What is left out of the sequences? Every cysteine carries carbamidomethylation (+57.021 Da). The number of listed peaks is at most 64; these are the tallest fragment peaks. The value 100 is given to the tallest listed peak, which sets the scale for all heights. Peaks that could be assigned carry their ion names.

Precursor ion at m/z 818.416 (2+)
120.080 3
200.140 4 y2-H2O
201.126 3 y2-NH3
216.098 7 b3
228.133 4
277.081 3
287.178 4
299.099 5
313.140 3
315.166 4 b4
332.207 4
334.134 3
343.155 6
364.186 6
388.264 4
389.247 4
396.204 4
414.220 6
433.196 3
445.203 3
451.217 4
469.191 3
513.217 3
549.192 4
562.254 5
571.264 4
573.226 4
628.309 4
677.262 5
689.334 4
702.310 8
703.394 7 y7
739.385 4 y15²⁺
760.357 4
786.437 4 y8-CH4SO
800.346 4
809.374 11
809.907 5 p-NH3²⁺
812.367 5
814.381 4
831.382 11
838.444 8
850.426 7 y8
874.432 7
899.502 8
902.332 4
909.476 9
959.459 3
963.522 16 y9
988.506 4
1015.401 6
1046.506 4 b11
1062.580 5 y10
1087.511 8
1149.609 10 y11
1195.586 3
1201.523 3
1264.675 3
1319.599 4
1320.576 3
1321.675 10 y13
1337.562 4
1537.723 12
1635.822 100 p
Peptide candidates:
  SAGVGDSVLM[Oxidation]LSDGLAK 99%
Modified residues: oxidation on M10; Calculated mass: 1634.8185 Da; Cleavages seen: 9 of 16; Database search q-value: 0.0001; Measured neutral mass: 1634.817 Da

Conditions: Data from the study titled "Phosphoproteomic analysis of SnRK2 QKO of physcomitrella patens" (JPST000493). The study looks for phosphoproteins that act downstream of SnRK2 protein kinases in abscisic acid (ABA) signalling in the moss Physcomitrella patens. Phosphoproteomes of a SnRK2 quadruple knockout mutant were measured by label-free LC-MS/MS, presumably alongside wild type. Recorded for this sample: organism: Physcomitrella patens. The proteins underwent trypsin digestion. The mass spectrometer was TripleTOF 5600.